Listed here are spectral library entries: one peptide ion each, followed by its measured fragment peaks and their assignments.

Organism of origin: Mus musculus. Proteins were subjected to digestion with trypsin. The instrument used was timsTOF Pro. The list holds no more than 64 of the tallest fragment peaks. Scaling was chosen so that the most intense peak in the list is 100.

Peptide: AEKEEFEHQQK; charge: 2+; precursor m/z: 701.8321
105.870/1.8
439.267/1.3
440.212/1.3 b4-18
458.215/3.4 b4
459.225/4.4
474.262/1.3
540.285/3.9 y4
558.303/1.3
560.246/1.6
562.254/2.4
569.250/1.8 b5-18
585.186/1.3
587.277/1.5 b5
593.298/1.5
600.293/1.2
616.339/1.6
620.755/1.9
637.787/2.2
652.312/1.7 y5-17
657.305/2.9 y10-18^2
657.607/1.5
666.820/1.8
667.336/1.4
669.330/3.5 y5
671.778/1.2
680.329/1.5
684.787/4.2
692.817/1.4 prec-18^2
693.319/6.6 prec-17^2
693.796/1.7
693.859/1.3
694.283/2.5
696.631/1.3
772.352/2.2
816.397/2.9 y6
817.394/5.5
828.372/1.6
846.369/2.0
847.388/1.6
863.035/1.3
863.381/3.3 b7
927.423/2.7 y7-18
928.384/2.4
945.444/7.5 y7
972.440/2.1 a8
1000.432/4.3 b8
1010.443/1.5
1017.463/1.3
1056.462/1.9 y8-18
1074.485/6.1 y8
1075.474/1.8
1076.479/3.4
1103.420/1.4
1121.449/3.6
1130.517/1.4
1202.573/14.9 y9
1210.501/1.4
1212.500/1.6
1256.539/2.1 b10
1402.654/100.0 prec
1406.252/2.6
1969.166/2.6
2109.360/2.3
2804.487/2.2
Probability: 99%

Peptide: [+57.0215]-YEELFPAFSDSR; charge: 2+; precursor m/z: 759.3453
244.135/6.6
262.150/9.2 y2
322.138/25.4 a2
322.152/11.1
350.135/9.0 b2
360.154/11.5 y3-17
378.166/7.4
388.150/7.6
390.190/10.0 y7^2
426.271/9.1
434.152/18.8
451.188/12.3 a3
479.173/30.0 b3
480.185/6.3
492.236/9.0
519.250/7.3
521.277/15.3
564.264/10.4 a4
587.247/6.4
592.256/96.4 b4
592.277/15.5
613.378/6.7
631.274/13.4
665.273/11.6
675.221/17.2
682.310/13.6 y6
682.710/10.1
683.181/6.8
694.391/8.0
719.337/8.8
720.726/7.7
724.394/10.9
725.139/8.0
727.817/9.2
736.781/8.3
748.312/15.7
753.016/12.3
770.310/7.6
779.368/89.6 y7
780.395/16.6
842.379/9.4
844.387/7.7
859.448/9.2
869.399/10.2
878.413/10.9
916.404/30.0
926.439/100.0 y8
927.465/9.7
944.491/7.6
959.337/19.7
970.348/11.2
1030.477/12.1
1039.523/11.1 y9
1040.526/15.4
1092.474/7.4
1106.565/8.3
1146.675/8.3
1168.556/11.3 y10
1168.583/25.1
1169.552/25.8
1177.589/7.6
1190.629/7.6
1297.591/12.7 y11
1517.783/34.2
Probability: 90%

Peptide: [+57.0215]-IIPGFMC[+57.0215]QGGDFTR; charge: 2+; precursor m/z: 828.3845
256.200/5.2 a2
284.195/3.5 b2
302.148/1.6 PGF internal
423.234/1.5 y3
652.306/1.6 y6
686.812/3.0
744.831/1.5
940.393/4.3 y8
950.347/1.6
1071.431/4.5 y9
1275.519/1.7 y11
1372.571/100.0 y12
1485.658/5.0 y13
2744.000/2.0
Probability: 90%